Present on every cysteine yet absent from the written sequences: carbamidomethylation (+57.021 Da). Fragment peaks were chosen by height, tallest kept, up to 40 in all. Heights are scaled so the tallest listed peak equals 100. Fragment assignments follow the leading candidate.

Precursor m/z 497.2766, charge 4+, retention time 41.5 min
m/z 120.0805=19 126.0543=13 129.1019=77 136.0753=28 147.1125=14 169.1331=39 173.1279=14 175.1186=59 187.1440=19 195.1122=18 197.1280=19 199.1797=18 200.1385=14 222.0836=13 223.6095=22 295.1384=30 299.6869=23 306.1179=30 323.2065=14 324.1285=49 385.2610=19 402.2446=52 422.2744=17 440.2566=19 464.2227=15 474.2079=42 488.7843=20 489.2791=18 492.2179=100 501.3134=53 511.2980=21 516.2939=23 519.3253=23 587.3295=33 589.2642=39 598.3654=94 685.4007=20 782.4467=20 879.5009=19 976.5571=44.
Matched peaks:
169.1331	internal PV-CO
175.1186	y1+
195.1122	internal PP
197.1280	internal PV
295.1384	b6++
299.6869	y5++
306.1179	b3-H2O+
323.2065	internal KPP
324.1285	b3+
402.2446	y3+
422.2744	internal PPVK
440.2566	y8++
464.2227	a5+
474.2079	b5-H2O+
488.7843	y9++
492.2179	b5+
501.3134	y4+
519.3253	internal PPPVK
589.2642	b6+
598.3654	y5+
685.4007	y6+
782.4467	y7+
879.5009	y8+
976.5571	y9+
Candidate: EGHPAPPPVKPPPSPVNIR
P(correct): 99%
Alternative assignments: none
Molecular formula: C91H144N26O24
Share of listed intensity explained: 70%
Bonds covered: 11 of 18
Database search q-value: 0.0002
Protein: WAS/WASL-interacting protein family member 2 (Wipf2, Q6PEV3)
Residues: 222-240
Observed mass: 1985.077 Da
Residues the ladder does not order: E1-H3, P4-A5, P7-K10, N17-I18

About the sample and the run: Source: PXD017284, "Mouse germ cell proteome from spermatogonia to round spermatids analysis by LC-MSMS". The sample was sourced from Mus musculus. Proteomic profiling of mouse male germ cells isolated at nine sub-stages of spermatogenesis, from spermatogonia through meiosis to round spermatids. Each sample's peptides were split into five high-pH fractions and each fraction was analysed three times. The sample: material: male germ cells; fraction: fraction 4. Digestion enzyme: trypsin. Acquisition details: instrument Q Exactive HF, fragmentation HCD.